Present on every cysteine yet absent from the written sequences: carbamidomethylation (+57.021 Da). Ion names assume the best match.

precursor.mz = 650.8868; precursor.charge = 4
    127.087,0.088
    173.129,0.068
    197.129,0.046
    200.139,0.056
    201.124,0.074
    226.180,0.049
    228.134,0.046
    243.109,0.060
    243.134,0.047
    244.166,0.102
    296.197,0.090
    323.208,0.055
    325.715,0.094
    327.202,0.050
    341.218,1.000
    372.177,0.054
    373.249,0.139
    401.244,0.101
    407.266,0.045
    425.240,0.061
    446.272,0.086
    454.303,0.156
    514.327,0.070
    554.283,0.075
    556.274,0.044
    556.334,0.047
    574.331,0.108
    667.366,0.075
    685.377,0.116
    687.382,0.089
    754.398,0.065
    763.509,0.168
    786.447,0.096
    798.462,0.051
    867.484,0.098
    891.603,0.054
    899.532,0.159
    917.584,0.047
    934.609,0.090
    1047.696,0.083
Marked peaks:
- 244.166: y2 +PK
- 341.218: y3 +P
- 454.303: y4 +L
- 325.715: y6(2+) +PV
- 763.509: y7 +L
- 934.609: y8 +K[+43.0058]
- 1047.696: y9 +L
- 201.124: b2 +LS
- 556.334: b5 +LLE
- 685.377: b6 +E
- 798.462: b7 +L
- 323.208: y3-H2O
- 917.584: y8-NH3
- 296.197: b3-H2O
- 667.366: b6-H2O
- 867.484: b8-H2O
- 173.129: a2
- 197.129: internal PV
- 243.109: internal NQ
- 243.134: internal LE
- 372.177: internal LEE
- 407.266: internal PVLP
Top hit: LSLLEELSLAENQLLK[+43.0058]LPVLPPK
How sure: strong, 90%
Alternative assignments: nothing close
PTMs: carbamylation on K16
Calculated monoisotopic mass: 2599.5200 Da
Precursor mass error: -0.7 ppm
Matched intensity: 65%
Cleavages seen: 11 of 22
Source protein: Mimecan (OGN, P20774)
Protein positions: 166-188
Protein's organism: Homo sapiens

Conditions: The sample is from Homo sapiens. Sample conditions: material: intervertebral disc; extract: 4M guanidine hydrochloride extract, tryptic peptides; fraction: high pH reversed-phase fraction 2. For digestion, trypsin was used. Spectra were recorded on Orbitrap Fusion Lumos using HCD fragmentation.